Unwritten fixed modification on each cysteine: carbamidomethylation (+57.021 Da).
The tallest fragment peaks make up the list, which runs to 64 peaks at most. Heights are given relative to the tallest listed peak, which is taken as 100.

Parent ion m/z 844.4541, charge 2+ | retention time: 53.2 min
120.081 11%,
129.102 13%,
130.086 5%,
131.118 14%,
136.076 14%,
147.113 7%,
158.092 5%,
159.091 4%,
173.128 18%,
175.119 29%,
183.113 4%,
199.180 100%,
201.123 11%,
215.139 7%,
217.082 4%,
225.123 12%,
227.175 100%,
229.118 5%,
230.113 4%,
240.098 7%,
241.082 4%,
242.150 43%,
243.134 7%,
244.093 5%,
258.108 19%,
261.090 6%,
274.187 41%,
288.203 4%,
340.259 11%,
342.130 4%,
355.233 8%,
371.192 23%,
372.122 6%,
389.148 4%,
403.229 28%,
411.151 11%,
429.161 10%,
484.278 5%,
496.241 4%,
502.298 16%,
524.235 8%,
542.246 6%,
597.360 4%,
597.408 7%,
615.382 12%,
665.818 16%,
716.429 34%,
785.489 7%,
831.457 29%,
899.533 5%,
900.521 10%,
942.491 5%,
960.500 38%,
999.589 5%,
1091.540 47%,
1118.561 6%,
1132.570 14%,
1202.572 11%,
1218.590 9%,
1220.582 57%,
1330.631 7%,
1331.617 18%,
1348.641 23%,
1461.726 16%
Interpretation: LIIQEMEDTLVEVR
Est. probability: 99%
Formula: C73H126N18O25S
Calculated mass: 1686.8862 Da
Share of listed intensity explained: 77%
Cleavages seen: 12 of 13
From protein: Phage shock protein A (pspA, B6ERA4)
Position in protein: 31-44
Taxon: Aliivibrio salmonicida
Residues the ladder does not order: none
Interpreted peaks:
  175.119 y1
  274.187 y2
  403.229 y3
  502.298 y4
  615.382 y5
  716.429 y6
  831.457 y7
  960.500 y8
  1091.540 y9
  1220.582 y10
  1348.641 y11
  1461.726 y12
  227.175 b2
  340.259 b3
  597.360 b5
  158.092 y1-NH3
  942.491 y8-H2O
  1202.572 y10-H2O
  1330.631 y11-H2O
  1331.617 y11-NH3
  665.818 y11-H2O(2+)
  199.180 a2
  201.123 internal VE-CO
  215.139 internal TL
  217.082 internal DT
  229.118 internal VE
  230.113 internal QE-CO
  240.098 internal QE-H2O
  242.150 internal IQ
  258.108 internal QE
  261.090 internal EM
  355.233 internal IIQ
  371.192 internal IQE
  389.148 internal QEM
  484.278 internal IIQE

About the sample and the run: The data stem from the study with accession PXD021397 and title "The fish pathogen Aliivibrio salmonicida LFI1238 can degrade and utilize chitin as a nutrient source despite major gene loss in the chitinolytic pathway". The sample analysed here came from Aliivibrio salmonicida LFI1238. Conditions of this sample: strain: LFI1238; medium: minimal medium with 1% beta-chitin as sole carbon source; time: mid-exponential phase. The sample was digested using trypsin. Precursors were fragmented using HCD; instrument: Q Exactive.